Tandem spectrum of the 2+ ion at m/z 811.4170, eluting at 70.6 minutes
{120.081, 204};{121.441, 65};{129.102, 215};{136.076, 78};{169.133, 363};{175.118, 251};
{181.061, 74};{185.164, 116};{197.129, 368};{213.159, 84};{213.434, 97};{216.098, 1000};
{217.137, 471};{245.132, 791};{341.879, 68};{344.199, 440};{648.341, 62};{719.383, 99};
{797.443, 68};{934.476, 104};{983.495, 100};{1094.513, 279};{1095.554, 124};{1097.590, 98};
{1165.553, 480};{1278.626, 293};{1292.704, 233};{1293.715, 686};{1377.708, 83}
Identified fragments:
ion	m/z
y1	175.118
internal LV-CO	185.164
internal LV	213.159
internal NT	216.098
a2	217.137
b2	245.132
b3	344.199
y6	648.341
y7	719.383
y9	934.476
y10	1094.513
y11	1165.553
y12	1278.626
y13	1377.708
Top hit: MLVIAC[Carbamidomethyl]NTASAAMLR - confident
PTMs: carbamidomethylation on C6 | Elemental formula: C67H120N20O20S3 | Monoisotopic mass: 1620.8150 Da | Precursor mass error: +2.7 ppm | Intensity explained: 62% | Bonds covered: 8 of 14 | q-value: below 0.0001

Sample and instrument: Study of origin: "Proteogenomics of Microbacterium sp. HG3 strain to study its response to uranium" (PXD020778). The sample comes from Microbacterium sp. Recorded for this sample: strain: HG3. The protease used was trypsin. Instrument: Q Exactive HF.